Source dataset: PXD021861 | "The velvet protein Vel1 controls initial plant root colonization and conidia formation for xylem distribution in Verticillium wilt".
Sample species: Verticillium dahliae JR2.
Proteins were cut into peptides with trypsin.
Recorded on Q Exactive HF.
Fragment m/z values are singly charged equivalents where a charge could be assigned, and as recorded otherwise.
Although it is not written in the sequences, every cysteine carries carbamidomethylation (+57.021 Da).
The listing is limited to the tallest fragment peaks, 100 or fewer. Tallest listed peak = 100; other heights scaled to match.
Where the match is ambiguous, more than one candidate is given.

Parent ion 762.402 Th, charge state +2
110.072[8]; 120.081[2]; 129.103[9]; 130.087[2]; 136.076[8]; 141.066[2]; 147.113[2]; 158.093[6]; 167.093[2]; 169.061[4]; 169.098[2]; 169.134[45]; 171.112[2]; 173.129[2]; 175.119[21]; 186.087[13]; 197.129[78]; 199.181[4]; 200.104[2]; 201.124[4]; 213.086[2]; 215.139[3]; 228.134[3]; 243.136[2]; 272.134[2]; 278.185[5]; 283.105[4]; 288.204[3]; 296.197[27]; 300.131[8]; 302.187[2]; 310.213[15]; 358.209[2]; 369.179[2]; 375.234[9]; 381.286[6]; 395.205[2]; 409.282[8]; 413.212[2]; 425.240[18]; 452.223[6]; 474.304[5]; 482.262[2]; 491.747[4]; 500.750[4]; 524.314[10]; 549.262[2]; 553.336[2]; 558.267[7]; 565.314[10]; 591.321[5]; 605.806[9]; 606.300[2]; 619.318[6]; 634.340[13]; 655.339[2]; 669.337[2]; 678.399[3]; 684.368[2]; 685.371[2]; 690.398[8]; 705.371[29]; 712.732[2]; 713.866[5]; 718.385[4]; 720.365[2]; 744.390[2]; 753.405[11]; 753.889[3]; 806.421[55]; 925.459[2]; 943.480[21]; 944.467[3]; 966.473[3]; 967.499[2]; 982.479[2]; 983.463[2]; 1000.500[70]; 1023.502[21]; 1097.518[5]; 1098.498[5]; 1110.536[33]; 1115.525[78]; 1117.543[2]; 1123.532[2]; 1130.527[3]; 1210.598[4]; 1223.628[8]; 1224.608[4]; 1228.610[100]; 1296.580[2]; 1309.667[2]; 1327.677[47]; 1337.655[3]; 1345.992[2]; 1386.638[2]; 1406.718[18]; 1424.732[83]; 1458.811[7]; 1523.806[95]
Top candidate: VPVLDGHTACVSLR
Estimated probability: 99%
Mods: only the fixed ones | Calculated mass: 1522.7926 Da | Intensity explained: 81% | Neutral mass: 1522.789 Da
Annotated peaks:
m/z 175.12: y1
m/z 288.20: y2
m/z 375.23: y3
m/z 474.30: y4
m/z 634.34: y5
m/z 705.37: y6
m/z 806.42: y7
m/z 943.48: y8
m/z 1000.50: y9
m/z 500.75: y9 2+
m/z 1115.53: y10
m/z 558.27: y10 2+
m/z 1228.61: y11
m/z 1327.68: y12
m/z 1424.73: y13
m/z 197.13: b2
m/z 296.20: b3
m/z 409.28: b4
m/z 524.31: b5
m/z 718.39: b7
m/z 158.09: y1-NH3
m/z 358.21: y3-NH3
m/z 925.46: y8-H2O
m/z 491.75: y9-H2O 2+
m/z 1097.52: y10-H2O
m/z 1098.50: y10-NH3
m/z 549.26: y10-H2O 2+
m/z 1210.60: y11-H2O
m/z 605.81: y11-H2O 2+
m/z 606.30: y11-NH3 2+
m/z 1309.67: y12-H2O
m/z 655.34: y12-H2O 2+
m/z 1406.72: y13-H2O
m/z 278.19: b3-H2O
m/z 169.13: a2
m/z 381.29: a4
m/z 690.40: a7
m/z 753.41: p-H2O 2+
m/z 753.89: p-NH3 2+
m/z 1523.81: p
m/z 173.13: internal SL-CO
m/z 201.12: internal SL
m/z 310.21: internal PVL
m/z 425.24: internal PVLD
m/z 482.26: internal PVLDG
m/z 619.32: internal PVLDGH
m/z 110.07: immonium H